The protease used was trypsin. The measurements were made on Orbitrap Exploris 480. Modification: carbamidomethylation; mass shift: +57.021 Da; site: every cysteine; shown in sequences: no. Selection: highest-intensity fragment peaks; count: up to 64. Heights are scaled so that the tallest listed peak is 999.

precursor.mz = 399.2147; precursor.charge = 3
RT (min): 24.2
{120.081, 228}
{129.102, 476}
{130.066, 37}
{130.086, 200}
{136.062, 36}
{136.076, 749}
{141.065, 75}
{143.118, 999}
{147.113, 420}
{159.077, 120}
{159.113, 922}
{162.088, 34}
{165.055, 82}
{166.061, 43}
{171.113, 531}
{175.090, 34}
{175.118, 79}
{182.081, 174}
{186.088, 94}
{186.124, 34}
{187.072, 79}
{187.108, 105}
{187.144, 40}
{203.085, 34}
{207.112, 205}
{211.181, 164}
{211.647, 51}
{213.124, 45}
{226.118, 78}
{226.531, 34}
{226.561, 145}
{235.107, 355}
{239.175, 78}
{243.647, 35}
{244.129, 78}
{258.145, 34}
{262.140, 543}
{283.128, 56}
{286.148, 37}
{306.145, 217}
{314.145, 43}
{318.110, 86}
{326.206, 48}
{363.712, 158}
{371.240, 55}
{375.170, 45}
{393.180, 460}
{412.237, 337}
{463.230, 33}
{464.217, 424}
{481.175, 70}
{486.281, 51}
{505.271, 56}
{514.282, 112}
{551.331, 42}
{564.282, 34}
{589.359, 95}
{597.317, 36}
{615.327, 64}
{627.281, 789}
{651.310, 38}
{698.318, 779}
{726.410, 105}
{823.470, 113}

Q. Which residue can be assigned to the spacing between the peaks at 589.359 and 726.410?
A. Here the gap is 137.051, a match for histidine (H) with its residue mass of 137.059.

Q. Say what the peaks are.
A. y1 147.113, y5 589.359, y6 726.410, y6(2+) 363.712, y7 823.470, y7(2+) 412.237, y9(2+) 505.271, b2 187.108, b3 244.129, y1-18 129.102, y1-17 130.086, b3-18 226.118, a2 159.113, int(PHEV) 463.230, int(PHEVT) 564.282

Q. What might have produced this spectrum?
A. SVGEPHEVTLK
Confidence: firm, 99%